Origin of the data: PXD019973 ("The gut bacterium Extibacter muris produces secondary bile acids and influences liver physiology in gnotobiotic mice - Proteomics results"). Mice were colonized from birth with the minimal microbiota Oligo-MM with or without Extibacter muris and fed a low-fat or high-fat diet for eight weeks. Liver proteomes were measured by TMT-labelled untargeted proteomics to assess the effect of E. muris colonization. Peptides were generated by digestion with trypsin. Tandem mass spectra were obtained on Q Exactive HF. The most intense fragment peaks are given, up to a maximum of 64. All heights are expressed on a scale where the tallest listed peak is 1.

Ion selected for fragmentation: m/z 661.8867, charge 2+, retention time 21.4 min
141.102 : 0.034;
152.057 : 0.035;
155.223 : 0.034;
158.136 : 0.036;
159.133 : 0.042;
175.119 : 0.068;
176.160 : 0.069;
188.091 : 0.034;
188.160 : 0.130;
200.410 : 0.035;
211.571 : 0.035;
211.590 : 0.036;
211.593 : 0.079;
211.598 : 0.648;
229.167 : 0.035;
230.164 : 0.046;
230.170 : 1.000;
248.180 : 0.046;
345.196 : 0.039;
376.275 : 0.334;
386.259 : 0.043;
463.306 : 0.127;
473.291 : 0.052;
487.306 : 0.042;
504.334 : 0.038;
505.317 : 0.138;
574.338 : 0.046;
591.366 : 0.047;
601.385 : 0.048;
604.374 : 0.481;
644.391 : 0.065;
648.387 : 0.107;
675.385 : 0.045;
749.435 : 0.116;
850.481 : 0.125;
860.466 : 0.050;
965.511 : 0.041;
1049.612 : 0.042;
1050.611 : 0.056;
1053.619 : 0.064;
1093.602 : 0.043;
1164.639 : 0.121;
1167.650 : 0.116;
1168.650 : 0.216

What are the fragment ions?
y1 376.275, y2 463.306, y3 591.366, y4 648.387, y5 749.435, y6 850.481, y7(2+) 604.374, b2 473.291, b3 574.338, b4 675.385, b6 860.466, whole tag 230.170

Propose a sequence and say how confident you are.
DK(+229.16)TTGQSK(+229.16)
Certainty: confident

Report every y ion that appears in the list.
y1, y2, y3, y4, y5, y6 and y7.

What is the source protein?
Eukaryotic translation initiation factor 3 subunit G (Eif3g, Q9Z1D1), residues 273 to 280.

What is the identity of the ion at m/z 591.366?
The ion at m/z 591.366 is y3, corresponding to the last 3 residues (QSK), charge 1+.